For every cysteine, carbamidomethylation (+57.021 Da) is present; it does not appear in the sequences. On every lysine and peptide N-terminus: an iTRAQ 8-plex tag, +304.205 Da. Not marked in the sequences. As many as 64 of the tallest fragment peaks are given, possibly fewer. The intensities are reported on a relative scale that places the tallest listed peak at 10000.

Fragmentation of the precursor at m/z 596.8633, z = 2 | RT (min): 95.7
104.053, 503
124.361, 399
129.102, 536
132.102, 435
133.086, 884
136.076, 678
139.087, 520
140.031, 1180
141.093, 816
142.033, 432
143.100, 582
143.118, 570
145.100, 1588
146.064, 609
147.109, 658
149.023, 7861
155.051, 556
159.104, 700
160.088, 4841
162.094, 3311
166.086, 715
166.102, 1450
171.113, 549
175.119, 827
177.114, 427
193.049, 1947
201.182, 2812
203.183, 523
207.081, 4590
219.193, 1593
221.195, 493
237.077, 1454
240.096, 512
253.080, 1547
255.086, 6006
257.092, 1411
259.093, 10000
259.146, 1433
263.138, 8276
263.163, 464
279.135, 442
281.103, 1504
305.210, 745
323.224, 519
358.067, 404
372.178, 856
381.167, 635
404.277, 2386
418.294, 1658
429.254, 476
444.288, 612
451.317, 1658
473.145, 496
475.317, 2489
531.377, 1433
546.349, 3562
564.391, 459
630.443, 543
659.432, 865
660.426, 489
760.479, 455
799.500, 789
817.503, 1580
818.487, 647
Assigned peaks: 166.086 [y1], 263.138 [y2], 305.210 [tag ion], 404.277 [b1], 475.317 [b2], 546.349 [b3], 659.432 [b4], 760.479 [b5], 799.500 [b6-H2O], 817.503 [b6]
Candidates: {"VAALTGLPF": 0.99}
Modifications: only the fixed ones
Molecular formula: C50[13C]7H93N12[15N]O14
Theoretical neutral mass: 1191.7170 Da
Explained intensity: 22%
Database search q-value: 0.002
Organism: Homo sapiens
Order taken from the database: none

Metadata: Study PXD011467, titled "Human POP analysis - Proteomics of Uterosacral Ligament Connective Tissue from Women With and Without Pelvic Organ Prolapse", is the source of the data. The analysed material came from Homo sapiens. Recorded for this sample: material: uterosacral ligament connective tissue. Enzymatic digestion was performed using trypsin. These spectra were measured on Q Exactive.